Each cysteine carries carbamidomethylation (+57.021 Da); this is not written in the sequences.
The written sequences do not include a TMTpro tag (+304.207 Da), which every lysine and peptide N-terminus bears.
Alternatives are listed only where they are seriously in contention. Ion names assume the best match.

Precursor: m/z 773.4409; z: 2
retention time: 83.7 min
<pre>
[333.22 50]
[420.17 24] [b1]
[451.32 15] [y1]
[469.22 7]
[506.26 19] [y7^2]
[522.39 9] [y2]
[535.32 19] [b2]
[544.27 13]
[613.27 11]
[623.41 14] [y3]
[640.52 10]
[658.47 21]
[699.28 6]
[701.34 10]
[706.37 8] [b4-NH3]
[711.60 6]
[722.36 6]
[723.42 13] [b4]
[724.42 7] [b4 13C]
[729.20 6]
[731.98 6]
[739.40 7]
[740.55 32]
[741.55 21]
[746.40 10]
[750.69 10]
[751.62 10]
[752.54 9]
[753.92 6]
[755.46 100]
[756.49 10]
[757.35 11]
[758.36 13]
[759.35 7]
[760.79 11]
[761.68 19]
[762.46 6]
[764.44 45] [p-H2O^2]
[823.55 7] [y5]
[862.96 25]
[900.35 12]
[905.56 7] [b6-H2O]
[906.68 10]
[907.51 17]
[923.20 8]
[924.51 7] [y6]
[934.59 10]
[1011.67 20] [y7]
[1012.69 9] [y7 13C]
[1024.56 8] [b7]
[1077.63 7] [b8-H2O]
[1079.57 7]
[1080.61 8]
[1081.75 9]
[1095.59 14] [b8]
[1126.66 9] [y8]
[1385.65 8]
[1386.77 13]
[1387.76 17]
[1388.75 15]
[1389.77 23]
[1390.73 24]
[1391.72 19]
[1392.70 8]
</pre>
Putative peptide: DDSTSLTAK (0.99)
Modifications: only the fixed ones; Elemental formula: C53[13C]14H114N12[15N]4O24; Calculated monoisotopic mass: 1544.8543 Da; Explained intensity: 28%; Cleavages seen: 7 of 8; Protein: Myomegalin (PDE4DIP, Q5VU43); Taxon: Homo sapiens; Observed mass: 1544.867 Da; Stretches of unproven order: S5-L6

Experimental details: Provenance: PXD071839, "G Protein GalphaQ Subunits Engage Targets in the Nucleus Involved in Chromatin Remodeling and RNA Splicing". The sample was prepared from Homo sapiens. Sample conditions: strain: HEK293A; material: cells; extract: streptavidin pulldown of biotinylated proteins; multiplexed conditions: Galphaq(Q209L)-TurboID, Galphaq(wild type)-TurboID, TurboID-CaaX control. Proteins were proteolysed with trypsin. Measured on Orbitrap Fusion (CID). Fragment masses are of low resolution, good to about 0.5 m/z.